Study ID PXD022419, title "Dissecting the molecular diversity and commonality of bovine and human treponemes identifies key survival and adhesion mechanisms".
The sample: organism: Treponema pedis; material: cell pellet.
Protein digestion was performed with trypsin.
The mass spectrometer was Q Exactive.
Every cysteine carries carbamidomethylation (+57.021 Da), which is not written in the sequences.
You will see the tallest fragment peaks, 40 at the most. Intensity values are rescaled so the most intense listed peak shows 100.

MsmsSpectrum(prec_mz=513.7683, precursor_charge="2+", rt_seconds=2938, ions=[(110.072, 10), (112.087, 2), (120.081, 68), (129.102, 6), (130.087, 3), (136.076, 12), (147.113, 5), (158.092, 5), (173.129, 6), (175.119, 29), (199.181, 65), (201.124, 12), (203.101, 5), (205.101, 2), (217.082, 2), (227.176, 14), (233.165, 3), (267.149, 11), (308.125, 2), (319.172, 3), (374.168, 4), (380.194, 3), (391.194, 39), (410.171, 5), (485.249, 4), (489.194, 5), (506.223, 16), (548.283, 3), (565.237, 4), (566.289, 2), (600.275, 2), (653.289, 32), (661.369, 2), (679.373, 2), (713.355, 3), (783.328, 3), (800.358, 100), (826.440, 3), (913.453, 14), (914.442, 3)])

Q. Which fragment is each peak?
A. 175.119 (y1 +R); 391.194 (y3 +SE); 506.223 (y4 +D); 653.289 (y5 +F); 800.358 (y6 +F); 227.176 (b2 +II); 158.092 (y1-NH3); 374.168 (y3-NH3); 489.194 (y4-NH3); 783.328 (y6-NH3); 199.181 (a2); 217.082 (int SE); 410.171 (int FFD); 112.087 (R-NH3 immonium); 120.081 (F immonium)

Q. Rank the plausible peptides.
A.
  IIFFDSER | almost certain, 99%